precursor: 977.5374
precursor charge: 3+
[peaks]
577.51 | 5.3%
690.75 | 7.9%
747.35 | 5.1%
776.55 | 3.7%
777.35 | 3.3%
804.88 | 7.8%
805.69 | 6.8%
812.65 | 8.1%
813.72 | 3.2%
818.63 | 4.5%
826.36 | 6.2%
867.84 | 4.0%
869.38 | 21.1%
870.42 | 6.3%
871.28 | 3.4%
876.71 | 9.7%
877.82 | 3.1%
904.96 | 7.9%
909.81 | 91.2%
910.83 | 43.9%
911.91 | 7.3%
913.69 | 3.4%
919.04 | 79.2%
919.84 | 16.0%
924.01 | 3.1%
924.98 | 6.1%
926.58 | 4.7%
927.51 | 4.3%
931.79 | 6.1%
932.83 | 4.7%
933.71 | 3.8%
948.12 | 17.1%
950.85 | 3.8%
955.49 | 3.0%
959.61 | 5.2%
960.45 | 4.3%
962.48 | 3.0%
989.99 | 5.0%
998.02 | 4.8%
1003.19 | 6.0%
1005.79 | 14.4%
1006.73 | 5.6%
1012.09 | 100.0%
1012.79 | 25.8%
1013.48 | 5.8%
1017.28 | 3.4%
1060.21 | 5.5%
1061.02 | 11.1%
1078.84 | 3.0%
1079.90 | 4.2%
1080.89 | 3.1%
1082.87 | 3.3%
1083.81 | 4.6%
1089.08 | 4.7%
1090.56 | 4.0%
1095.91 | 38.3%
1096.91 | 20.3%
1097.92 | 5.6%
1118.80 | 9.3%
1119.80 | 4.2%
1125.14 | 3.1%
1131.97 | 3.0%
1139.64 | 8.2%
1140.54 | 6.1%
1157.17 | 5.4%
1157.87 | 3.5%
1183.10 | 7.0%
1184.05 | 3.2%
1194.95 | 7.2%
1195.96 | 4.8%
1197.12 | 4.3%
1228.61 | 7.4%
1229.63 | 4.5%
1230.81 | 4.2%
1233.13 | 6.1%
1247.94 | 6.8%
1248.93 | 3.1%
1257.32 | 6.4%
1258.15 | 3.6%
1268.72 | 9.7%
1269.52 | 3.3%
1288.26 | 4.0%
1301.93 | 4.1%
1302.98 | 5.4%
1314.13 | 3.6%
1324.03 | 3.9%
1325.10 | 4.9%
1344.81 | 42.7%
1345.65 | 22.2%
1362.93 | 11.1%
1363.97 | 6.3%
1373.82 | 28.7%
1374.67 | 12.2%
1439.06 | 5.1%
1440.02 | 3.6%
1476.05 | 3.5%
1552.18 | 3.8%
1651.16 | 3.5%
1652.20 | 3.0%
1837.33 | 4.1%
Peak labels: 812.65 [y8] | 909.81 [y9 +P] | 1095.91 [y10 +W] | 1194.95 [y11 +V] | 1324.03 [y12 +E] | 1439.06 [y13 +D] | 1552.18 [y14 +I] | 1325.10 [y24 2+] | 867.84 [b9] | 690.75 [b13 2+] | 869.38 [b16 2+ +IDE] | 1362.93 [b13-NH3] | 813.72 [y8 13C] | 910.83 [y9 13C] | 1096.91 [y10 13C] | 1195.96 [y11 13C] | 1363.97 [b13-NH3 13C] | 1440.02 [y13 13C]
Interpretation: GKPIAESAIIVHYIDEVWPGTSPLLPK
Confidence: very high, 99%
Formula: C138H216N32O38
Theoretical neutral mass: 2929.5953 Da
Error: -1.7 ppm
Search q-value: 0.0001
Observed mass: 2929.590 Da
Order not fixed by the main ion series: G1-P3, I4-I9, I10-Y13, G20-K27

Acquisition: This one is from Selaginella moellendorffii. Recorded for this sample: run type: fraction series; material: green tissue; extract: native protein extract, size exclusion chromatography; fraction: SEC fraction 26. The enzyme used for digestion was trypsin. Mass spectrometer: Orbitrap Fusion Lumos. Fragments were measured at unit resolution, so match them within 0.5 m/z.